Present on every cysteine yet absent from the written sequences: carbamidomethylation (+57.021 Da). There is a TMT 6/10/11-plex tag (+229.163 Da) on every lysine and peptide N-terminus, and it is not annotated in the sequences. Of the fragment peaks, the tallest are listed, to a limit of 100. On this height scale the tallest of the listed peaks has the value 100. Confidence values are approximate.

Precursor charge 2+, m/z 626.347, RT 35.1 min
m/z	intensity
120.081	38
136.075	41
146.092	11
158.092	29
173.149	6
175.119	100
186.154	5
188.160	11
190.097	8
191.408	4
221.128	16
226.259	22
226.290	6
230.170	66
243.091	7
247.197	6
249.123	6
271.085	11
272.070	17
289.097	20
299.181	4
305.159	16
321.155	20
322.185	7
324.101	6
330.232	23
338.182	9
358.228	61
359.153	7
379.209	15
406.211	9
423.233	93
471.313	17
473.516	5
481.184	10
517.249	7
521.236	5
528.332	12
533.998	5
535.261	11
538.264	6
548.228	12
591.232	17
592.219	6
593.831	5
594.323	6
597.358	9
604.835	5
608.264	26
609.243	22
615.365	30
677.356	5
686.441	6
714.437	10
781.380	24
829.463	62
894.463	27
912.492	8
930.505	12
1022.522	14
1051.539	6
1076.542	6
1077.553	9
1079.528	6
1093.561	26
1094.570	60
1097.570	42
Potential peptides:
  QIGSVDTFR | 0.99
Modifications: only the fixed ones
Formula: C52[13C]4H91N14[15N]O17
Calculated mass: 1250.6822 Da
Protein match: Sialidase-1 (NEU1, Q99519)
Protein positions: 70-78
Taxon: Homo sapiens
Order not fixed by the main ion series: none
Interpreted peaks: {"y1": 175.119, "y2": 322.185, "y3": 423.233, "y4": 538.264, "y7": 781.380, "y8": 894.463, "b1": 358.228, "b2": 471.313, "b3": 528.332, "b4": 615.365, "b5": 714.437, "b6": 829.463, "b7": 930.505, "y1-17": 158.092, "y2-17": 305.159, "y3-17": 406.211, "y4-17": 521.236, "b4-18": 597.358, "b7-18": 912.492, "a1": 330.232, "a5": 686.441, "internal TF-28": 221.128, "internal TF": 249.123, "internal GSVD": 359.153, "immonium F": 120.081, "tag ion": 230.170}

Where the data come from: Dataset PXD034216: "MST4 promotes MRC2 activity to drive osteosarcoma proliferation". The sample comes from Homo sapiens. Proteolytic enzyme: trypsin. Instrument and fragmentation method: Orbitrap Fusion, HCD.